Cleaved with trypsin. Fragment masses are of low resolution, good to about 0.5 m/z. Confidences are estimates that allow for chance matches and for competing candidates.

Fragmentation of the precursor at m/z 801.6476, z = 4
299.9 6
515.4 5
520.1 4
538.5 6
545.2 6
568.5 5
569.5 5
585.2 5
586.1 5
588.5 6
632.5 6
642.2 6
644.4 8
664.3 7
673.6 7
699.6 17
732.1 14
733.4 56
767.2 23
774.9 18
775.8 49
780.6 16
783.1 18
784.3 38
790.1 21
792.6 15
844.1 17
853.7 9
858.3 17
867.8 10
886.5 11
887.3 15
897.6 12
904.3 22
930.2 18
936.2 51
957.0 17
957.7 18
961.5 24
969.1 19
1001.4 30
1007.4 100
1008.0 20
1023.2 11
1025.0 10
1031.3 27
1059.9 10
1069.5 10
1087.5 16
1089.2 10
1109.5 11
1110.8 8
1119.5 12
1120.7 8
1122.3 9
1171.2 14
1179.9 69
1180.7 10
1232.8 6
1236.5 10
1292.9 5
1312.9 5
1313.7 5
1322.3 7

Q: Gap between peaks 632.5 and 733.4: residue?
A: The residue mass of threonine (T) is 101.0, which matches the gap of 100.9.

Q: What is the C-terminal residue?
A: K, that is, lysine.

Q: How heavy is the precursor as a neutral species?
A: Computed: 3202.561 Da. Method: (m/z − 1.00728) × 4.

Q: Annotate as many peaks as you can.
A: 545.2 is y(4), 632.5 is y(5), 733.4 is y(6), 538.5 is y(9)^2, 853.7 is y(14)^2, 569.5 is y(14)^3, 904.3 is y(15)^2, 1119.5 is y(19)^2, 844.1 is y(22)^3, 936.2 is y(24)^3, 969.1 is y(25)^3, 585.2 is b(11)^2, 642.2 is b(12)^2, 699.6 is b(13)^2, 1008.0 is b(18)^2, 1122.3 is b(20)^2, 1179.9 is b(21)^2, 1236.5 is b(22)^2, 858.3 is b(23)^3, 961.5 is y(8) or y(16)^2

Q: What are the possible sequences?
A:
1) IADVFEVGK(+8)SDIDTTYK(+8)DDNDITSIYNK(+8), 99%

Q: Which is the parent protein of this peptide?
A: Phage cI-like repressor (NWMN_1921, A0A0H3KDZ7), residues 56 to 83.

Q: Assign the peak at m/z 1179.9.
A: The peak at m/z 1179.9 is the ion b(21)^2, which here means the first 21 residues (IADVFEVGKSDIDTTYKDDND), charge 2+.